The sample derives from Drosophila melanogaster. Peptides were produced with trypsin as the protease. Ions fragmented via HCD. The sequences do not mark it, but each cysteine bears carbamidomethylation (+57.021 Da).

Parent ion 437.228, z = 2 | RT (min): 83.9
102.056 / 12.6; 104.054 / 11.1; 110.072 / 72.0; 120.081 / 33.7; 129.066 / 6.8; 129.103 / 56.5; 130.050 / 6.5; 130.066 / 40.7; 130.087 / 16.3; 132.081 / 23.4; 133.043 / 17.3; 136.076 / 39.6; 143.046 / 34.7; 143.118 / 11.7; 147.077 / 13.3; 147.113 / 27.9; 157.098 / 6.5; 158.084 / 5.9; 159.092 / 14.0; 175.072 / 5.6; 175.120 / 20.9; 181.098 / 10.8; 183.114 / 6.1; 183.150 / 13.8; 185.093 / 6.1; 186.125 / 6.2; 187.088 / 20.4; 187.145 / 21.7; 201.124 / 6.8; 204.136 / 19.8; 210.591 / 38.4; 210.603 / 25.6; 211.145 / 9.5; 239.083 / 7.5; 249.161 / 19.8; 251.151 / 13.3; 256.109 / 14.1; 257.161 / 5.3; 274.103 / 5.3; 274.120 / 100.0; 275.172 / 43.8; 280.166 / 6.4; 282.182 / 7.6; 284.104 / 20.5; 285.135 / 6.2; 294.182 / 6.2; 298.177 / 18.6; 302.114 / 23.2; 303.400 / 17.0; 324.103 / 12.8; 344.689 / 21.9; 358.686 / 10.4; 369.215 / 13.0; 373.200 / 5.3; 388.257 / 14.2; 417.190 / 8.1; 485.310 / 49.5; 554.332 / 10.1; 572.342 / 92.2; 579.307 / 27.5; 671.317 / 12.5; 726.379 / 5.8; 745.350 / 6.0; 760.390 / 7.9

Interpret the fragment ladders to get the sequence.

The precursor sits at m/z 437.228 with charge 2+, so the neutral mass is 872.441 Da.

y series, read from the C-terminus, starting from water plus a proton (19.018):
y1 147.113: +128.095 = K
y2 204.136: +57.023 = G
y3 275.172: +71.036 = A
y4 388.257: +113.085 = L/I
y5 485.310: +97.053 = P
y6 572.342: +87.032 = S
From the last y ion to the intact peptide (MH+): 301.11 = a gap (could be D + W, in either order)

Combined: <301.11>SPLAGK. These steps give only the mass of each gap. Any L could be I.

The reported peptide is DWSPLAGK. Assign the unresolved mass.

DW accounts for the 301.11 gap (calc. 301.106).
The whole peptide comes to 872.439 Da, against 872.441 measured.

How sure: very strong, 99%
Labelled peaks: 129.10 (y1-18); 130.09 (y1-17); 147.11 (y1); 159.09 (immonium W); 186.13 (y2-18); 204.14 (y2); 257.16 (y3-18); 274.12 (a2); 275.17 (y3); 280.17 (internal-SPL-18); 282.18 (internal-PLA); 284.10 (b2-18); 298.18 (internal-SPL); 302.11 (b2); 369.22 (internal-SPLA); 388.26 (y4); 485.31 (y5); 554.33 (y6-18); 572.34 (y6)